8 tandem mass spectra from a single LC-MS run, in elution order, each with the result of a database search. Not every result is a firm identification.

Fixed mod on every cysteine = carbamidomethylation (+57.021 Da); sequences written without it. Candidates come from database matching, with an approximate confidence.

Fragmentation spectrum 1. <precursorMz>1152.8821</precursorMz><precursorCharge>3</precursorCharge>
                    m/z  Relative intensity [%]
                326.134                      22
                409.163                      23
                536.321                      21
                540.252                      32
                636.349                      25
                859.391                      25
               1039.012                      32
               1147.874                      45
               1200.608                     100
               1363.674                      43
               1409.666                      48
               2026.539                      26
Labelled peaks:
  1200.608 y11
  1363.674 y12
  326.134 b3
  540.252 b5
  859.391 b8
  409.163 b4-H2O
Possible peptides:
1) HGMTLTSMYQNSNIQIHHYPNGIVTVNCAR	about even

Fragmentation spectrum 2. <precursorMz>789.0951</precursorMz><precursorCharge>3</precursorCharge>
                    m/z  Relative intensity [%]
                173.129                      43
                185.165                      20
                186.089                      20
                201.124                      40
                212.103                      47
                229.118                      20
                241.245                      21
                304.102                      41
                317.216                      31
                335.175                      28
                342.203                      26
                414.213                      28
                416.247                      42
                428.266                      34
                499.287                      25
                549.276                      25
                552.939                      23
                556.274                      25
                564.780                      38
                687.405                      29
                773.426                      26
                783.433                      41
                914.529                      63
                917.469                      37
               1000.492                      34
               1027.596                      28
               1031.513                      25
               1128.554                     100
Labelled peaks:
  317.216 y2
  773.426 y7
  917.469 y9
  1031.513 y10
  1128.554 y11
  564.780 y11^2
  783.433 b9
  499.287 y4-NH3
  556.274 y11-NH3^2
  185.165 a2
  342.203 int LLD
Possible peptides:
1) LVGQGASAVLLDLPNSGGEAQAK(+42.01)K	more likely than not
2) LVGQGASAVLLDLPNSGGEAQAKK(+42.01)	less likely
Too few site-determining ions to place the modification firmly.

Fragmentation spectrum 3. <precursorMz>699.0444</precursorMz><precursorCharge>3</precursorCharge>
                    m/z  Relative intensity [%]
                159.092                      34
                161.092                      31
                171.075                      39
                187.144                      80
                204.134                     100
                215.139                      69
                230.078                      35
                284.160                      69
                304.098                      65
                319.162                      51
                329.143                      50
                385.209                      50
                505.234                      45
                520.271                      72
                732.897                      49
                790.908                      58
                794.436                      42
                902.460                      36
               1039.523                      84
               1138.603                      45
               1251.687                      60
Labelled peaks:
  204.134 y2
  319.162 y3
  505.234 y4
  902.460 y7
  1039.523 y8
  520.271 y8^2
  1138.603 y9
  1251.687 y10
  732.897 y13^2
  171.075 b2-H2O
  284.160 b3-H2O
  385.209 b4-H2O
  161.092 a2
  187.144 int TI-CO
  215.139 int TI
  230.078 int DGG
  329.143 int DGGV
  159.092 Imm-W
Possible peptides:
1) STITLDGGVLVHVQK(+42.01)WDGK	highly likely

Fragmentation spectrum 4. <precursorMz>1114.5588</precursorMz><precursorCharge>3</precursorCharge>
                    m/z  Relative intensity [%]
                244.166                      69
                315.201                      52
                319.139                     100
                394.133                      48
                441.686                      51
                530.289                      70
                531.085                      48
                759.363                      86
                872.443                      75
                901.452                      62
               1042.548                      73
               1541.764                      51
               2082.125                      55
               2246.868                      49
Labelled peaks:
  244.166 y2
  315.201 y3
  530.289 y5
  759.363 y7
  872.443 y8
  1042.548 y9
  319.139 b3
  901.452 b17^2
Possible peptides:
1) NGFIQSLKDDPSQSANVLGEAQK(+42.01)LNDSQAPK	highly likely

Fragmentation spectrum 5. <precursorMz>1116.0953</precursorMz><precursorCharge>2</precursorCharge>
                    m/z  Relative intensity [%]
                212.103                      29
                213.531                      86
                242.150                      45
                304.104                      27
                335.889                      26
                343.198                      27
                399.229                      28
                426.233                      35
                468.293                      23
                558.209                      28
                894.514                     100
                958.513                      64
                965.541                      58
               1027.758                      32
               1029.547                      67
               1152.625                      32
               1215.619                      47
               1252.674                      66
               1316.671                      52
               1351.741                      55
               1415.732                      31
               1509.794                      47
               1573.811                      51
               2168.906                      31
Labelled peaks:
  958.513 y10
  1029.547 y11
  1215.619 y12
  1316.671 y13
  1415.732 y14
  1573.811 y16
  343.198 b3
  894.514 y10-CH4SO
  1252.674 y13-CH4SO
  1351.741 y14-CH4SO
  426.233 b4-H2O
  242.150 int AAV
Possible peptides:
1) TLQTTISAVTWAPAAVLGM(+15.99)AGR	highly likely

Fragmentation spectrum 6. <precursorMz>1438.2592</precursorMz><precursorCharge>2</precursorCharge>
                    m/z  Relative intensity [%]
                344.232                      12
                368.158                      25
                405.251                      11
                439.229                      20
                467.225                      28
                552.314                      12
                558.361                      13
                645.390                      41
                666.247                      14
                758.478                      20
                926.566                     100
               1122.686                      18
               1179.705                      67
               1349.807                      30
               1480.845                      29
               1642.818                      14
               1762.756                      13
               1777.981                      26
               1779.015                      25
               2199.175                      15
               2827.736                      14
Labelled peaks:
  558.361 y5
  645.390 y6
  758.478 y7
  926.566 y9
  1122.686 y11
  1179.705 y12
  1349.807 y14
  1480.845 y15
  368.158 int GYF
  467.225 int VGYF
Possible peptides:
1) IVGYFVSGCDPSIMGIGPVPAISGALK(+42.01)K	highly likely

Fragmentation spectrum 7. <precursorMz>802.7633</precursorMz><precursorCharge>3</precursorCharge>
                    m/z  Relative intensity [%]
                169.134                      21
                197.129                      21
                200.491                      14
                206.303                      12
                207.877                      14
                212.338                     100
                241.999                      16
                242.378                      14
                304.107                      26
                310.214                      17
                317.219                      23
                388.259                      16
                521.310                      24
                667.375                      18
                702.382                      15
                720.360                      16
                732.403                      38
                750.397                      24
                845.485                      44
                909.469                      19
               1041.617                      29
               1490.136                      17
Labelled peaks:
  317.219 y2
  388.259 y3
  732.403 y6
  845.485 y7
  1041.617 y9
  521.310 y9^2
  310.214 int PVL
Possible peptides:
1) WVDPNSPVLLEDPVLCALAK(+42.01)K	more likely than not
2) WVDPNSPVLLEDPVLCALAKK(+42.01)	less likely
Too few site-determining ions to place the modification firmly.

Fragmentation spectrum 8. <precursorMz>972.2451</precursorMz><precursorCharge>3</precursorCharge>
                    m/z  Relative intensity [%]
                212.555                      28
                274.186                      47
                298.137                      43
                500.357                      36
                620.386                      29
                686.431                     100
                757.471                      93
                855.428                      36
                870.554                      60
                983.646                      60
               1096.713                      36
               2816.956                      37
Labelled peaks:
  274.186 y2
  500.357 y4
  686.431 y5
  757.471 y6
  870.554 y7
  983.646 y8
  1096.713 y9
  855.428 b8
  298.137 int EAP
Possible peptides:
1) MEAPAELLAALPALATALALLLAWLLVR	highly likely

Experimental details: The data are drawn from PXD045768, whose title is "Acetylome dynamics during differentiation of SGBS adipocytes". Origin (species): Homo sapiens. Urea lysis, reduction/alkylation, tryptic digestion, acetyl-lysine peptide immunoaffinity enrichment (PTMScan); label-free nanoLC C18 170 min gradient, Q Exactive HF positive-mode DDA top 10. Conditions of this sample: strain: SGBS; material: differentiating adipocytes (cells); treatment: adipogenic differentiation; extract: acetyl-lysine immunoaffinity enriched peptides. Digestion: trypsin. Acquired on Q Exactive HF.